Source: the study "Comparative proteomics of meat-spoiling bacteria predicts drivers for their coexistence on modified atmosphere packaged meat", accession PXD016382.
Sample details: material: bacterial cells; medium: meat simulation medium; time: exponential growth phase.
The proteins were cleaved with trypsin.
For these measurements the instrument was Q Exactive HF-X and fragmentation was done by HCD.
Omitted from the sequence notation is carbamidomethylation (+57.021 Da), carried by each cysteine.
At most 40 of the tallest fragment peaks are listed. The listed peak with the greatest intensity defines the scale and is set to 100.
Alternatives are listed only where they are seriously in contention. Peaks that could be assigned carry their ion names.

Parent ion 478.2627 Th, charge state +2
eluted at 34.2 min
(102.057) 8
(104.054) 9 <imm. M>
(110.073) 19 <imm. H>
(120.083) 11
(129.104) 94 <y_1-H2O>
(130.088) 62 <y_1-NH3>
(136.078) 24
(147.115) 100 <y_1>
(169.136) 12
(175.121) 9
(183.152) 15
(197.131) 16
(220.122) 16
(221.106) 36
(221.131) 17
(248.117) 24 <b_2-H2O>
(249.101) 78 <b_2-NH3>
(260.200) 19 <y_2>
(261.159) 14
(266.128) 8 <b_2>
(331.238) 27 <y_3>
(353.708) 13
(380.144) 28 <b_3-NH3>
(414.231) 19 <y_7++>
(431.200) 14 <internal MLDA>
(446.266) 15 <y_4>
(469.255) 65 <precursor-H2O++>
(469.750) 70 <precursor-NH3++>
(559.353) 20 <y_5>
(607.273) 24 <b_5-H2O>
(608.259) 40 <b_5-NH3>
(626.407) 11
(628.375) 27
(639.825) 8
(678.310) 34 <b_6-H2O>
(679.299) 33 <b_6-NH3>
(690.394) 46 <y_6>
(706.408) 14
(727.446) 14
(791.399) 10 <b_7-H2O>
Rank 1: QHMLDAIK
Conf.: 99%
Alternatives: n/a
Mods: none; Monoisotopic mass: 954.4957 Da; Matched intensity: 77%; Measured neutral mass: 954.511 Da